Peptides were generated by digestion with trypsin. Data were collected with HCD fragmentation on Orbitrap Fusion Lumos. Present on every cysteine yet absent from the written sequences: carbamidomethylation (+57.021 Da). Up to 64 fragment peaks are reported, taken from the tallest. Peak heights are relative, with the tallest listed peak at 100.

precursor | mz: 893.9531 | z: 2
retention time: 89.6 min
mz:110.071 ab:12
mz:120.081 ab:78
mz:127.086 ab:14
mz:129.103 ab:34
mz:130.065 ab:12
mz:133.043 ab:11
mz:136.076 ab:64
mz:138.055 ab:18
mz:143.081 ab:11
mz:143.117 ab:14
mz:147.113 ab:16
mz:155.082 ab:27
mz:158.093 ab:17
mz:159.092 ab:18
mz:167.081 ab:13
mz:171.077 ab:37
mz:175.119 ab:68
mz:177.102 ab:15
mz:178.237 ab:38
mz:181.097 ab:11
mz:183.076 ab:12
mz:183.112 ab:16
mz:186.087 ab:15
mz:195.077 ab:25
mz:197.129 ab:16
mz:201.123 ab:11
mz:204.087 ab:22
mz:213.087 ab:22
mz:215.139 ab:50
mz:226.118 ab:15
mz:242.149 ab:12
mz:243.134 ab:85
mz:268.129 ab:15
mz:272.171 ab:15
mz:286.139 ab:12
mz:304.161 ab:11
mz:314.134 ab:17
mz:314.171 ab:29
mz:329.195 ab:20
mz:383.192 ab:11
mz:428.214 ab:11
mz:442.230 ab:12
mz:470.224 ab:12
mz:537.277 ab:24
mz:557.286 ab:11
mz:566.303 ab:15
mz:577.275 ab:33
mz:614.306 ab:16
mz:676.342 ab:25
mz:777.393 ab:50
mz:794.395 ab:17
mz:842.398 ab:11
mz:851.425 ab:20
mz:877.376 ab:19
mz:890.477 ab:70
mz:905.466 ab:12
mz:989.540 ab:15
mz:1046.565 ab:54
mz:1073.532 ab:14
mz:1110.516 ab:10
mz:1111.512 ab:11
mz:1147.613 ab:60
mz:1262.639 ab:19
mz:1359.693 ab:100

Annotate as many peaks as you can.
* 175.119 = y1
* 304.161 = y2
* 577.275 = y4
* 676.342 = y5
* 777.393 = y6
* 890.477 = y7
* 989.540 = y8
* 1046.565 = y9
* 1147.613 = y10
* 1262.639 = y11
* 1359.693 = y12
* 243.134 = b2
* 314.171 = b3
* 428.214 = b4
* 158.093 = y1-NH3
* 215.139 = a2
* 183.112 = internal-TV-H2O
* 186.087 = internal-AN
* 201.123 = internal-TV
* 213.087 = internal-PD
* 314.134 = internal-PDT
* 470.224 = internal-PDTGV
* 159.092 = Imm-W

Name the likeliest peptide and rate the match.
LEANPDTGVLTVSWER (99%)

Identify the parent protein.
Fibronectin (FN1, P02751), residues 1182 to 1197.

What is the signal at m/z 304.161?
It is y2 at m/z 304.161: the last 2 residues (ER), charge 1+.

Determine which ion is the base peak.
You are looking at y12 at m/z 1359.693, which corresponds to the last 12 residues (PDTGVLTVSWER), charge 1+.

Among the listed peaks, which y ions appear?
y1, y2, y4, y5, y6, y7, y8, y9, y10, y11 and y12.